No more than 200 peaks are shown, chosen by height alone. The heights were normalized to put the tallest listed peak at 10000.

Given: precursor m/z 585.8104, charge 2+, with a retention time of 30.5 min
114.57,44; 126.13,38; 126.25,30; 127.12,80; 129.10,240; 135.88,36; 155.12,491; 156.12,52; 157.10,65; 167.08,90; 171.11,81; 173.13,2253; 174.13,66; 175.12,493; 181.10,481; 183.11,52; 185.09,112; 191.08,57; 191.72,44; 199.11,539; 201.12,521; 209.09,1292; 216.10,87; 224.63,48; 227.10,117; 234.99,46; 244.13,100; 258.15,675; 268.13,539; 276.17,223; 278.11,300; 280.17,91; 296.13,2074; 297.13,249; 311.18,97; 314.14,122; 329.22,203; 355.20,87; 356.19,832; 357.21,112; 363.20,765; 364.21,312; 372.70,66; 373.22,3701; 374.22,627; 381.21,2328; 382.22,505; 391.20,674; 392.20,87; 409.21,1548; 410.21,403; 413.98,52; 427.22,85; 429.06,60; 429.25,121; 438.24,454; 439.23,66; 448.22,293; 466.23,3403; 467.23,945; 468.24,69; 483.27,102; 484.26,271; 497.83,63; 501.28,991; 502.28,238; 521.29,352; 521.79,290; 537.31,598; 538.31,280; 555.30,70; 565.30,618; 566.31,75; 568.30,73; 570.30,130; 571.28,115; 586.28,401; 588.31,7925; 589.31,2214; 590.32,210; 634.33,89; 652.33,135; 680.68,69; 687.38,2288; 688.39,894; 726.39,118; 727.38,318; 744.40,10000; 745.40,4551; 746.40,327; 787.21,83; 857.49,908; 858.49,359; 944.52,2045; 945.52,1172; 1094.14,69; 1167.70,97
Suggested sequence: EPSLGVSQPTR, 0.99
Molecular formula: C49H83N15O18
Monoisotopic mass: 1169.6041 Da
Backbone bonds with an ion: 10 of 10
Protein match: Branched-chain-amino-acid aminotransferase, mitochondrial (BCAT2, O15382)
Location: 177-187
Protein's organism: Homo sapiens
Order taken from the database: none
Peaks accounted for:
m/z 129.10: int GV-CO
m/z 157.10: int GV
m/z 167.08: int PS-H2O
m/z 171.11: int LG
m/z 173.13: int SL-CO
m/z 174.13: int SL-CO isotope
m/z 175.12: y1
m/z 183.11: int SL-H2O
m/z 185.09: int PS
m/z 199.11: a2
m/z 201.12: int SL
m/z 209.09: b2-H2O
m/z 216.10: int SQ
m/z 227.10: b2
m/z 244.13: int GVS
m/z 258.15: int SLG
m/z 276.17: y2
m/z 296.13: b3-H2O
m/z 297.13: b3-H2O isotope
m/z 314.14: b3
m/z 356.19: y3-NH3
m/z 357.21: int SLGV
m/z 372.70: y7++
m/z 373.22: y3
m/z 374.22: y3 isotope
m/z 409.21: b4-H2O
m/z 410.21: b4-H2O isotope
m/z 427.22: b4
m/z 429.25: y8++
m/z 466.23: b5-H2O
m/z 467.23: b5-H2O isotope
m/z 468.24: b5-H2O 2nd isotope
m/z 483.27: y4-H2O
m/z 484.26: y4-NH3
m/z 501.28: y4
m/z 502.28: y4 isotope
m/z 521.29: y10++
m/z 521.79: y10++ isotope
m/z 565.30: b6-H2O
m/z 566.31: b6-H2O isotope
m/z 570.30: y5-H2O
m/z 571.28: y5-NH3
m/z 588.31: y5
m/z 589.31: y5 isotope
m/z 590.32: y5 2nd isotope
m/z 652.33: b7-H2O
m/z 687.38: y6
m/z 688.39: y6 isotope
m/z 726.39: y7-H2O
m/z 727.38: y7-NH3
m/z 744.40: y7
m/z 745.40: y7 isotope
m/z 746.40: y7 2nd isotope
m/z 857.49: y8
m/z 858.49: y8 isotope
m/z 944.52: y9
m/z 945.52: y9 isotope

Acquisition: The biological source of the sample is Homo sapiens. The data were collected using HCD fragmentation.